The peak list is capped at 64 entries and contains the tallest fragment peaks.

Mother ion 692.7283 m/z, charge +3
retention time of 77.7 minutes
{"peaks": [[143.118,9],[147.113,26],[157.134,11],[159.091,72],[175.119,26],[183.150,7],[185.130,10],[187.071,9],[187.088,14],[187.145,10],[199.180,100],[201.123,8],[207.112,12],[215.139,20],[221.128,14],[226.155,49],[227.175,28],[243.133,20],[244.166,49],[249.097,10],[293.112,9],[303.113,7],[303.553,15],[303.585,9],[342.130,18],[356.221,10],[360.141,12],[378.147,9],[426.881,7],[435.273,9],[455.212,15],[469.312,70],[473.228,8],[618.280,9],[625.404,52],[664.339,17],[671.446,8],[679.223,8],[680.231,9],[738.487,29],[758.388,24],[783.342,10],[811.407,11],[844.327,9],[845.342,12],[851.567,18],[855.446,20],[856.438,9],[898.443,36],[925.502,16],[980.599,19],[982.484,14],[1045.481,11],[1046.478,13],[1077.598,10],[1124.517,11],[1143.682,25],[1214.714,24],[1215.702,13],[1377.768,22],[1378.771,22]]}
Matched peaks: 147.113 is y1, 187.145 is int TL-CO, 199.180 is a2, 215.139 is int TL, 226.155 is y2-H2O, 227.175 is b2, 243.133 is int LE, 244.166 is y2, 293.112 is int YE, 342.130 is int EET-H2O, 356.221 is b3, 360.141 is int EET, 469.312 is y4, 473.228 is int LEET, 625.404 is y6, 738.487 is y7, 851.567 is y8, 925.502 is y16++, 1143.682 is y10, 1214.714 is y11, 1377.768 is y12, 1378.771 is y12 isotope
Hits:
1. ILEETLYAYELLGVPKPK 99%
Error: +3.7 ppm; Intensity explained: 54%; Cleavages seen: 11 of 17; From protein: Dihydroxyacetone phosphate acyltransferase (GNPAT, A4IF87); Position in protein: 287-304

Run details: Sample origin: Bos taurus. Sample details: strain: German Holstein; material: kidney cortex and medulla; medium: total mixed ration, 15% crude protein. Proteolysis was carried out with trypsin. For these measurements the instrument was Q Exactive HF.